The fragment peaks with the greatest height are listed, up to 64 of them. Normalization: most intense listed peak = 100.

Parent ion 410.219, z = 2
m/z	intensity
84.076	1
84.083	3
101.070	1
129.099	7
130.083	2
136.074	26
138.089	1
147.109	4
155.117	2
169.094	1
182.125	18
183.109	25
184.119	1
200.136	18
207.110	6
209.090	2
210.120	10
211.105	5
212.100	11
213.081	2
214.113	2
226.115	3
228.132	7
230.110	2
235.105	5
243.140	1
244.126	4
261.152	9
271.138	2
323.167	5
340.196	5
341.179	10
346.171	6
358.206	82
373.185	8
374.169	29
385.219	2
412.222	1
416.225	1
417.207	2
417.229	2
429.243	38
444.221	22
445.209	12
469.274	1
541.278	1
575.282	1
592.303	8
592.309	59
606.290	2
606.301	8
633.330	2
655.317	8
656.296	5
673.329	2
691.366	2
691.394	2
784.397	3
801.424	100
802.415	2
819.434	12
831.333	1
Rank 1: QVYAPNK (almost certain)
Modified residues: none
Calculated monoisotopic mass: 818.4287 Da
Share of listed intensity explained: 65%
Backbone bonds with an ion: 6 of 6
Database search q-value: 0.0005
Neutral mass: 818.423 Da
Peak identities:
mz,ion
147.11,y1 +K
261.15,y2 +N
358.21,y3 +P
429.24,y4 +A
592.31,y5 +Y
691.37,y6 +V
228.13,b2 +QV
673.33,b6
130.08,y1-NH3
244.13,y2-NH3
340.20,y3-H2O
341.18,y3-NH3
412.22,y4-NH3
575.28,y5-NH3
210.12,b2-H2O
211.11,b2-NH3
373.19,b3-H2O
374.17,b3-NH3
444.22,b4-H2O
445.21,b4-NH3
541.28,b5-H2O
655.32,b6-H2O
656.30,b6-NH3
101.07,a1
200.14,a2
819.43,prec
207.11,int YA-CO
212.10,int PN
235.11,int YA
136.07,immonium Y

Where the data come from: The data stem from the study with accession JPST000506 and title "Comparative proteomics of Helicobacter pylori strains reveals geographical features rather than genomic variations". Peptides were produced with trypsin as the protease.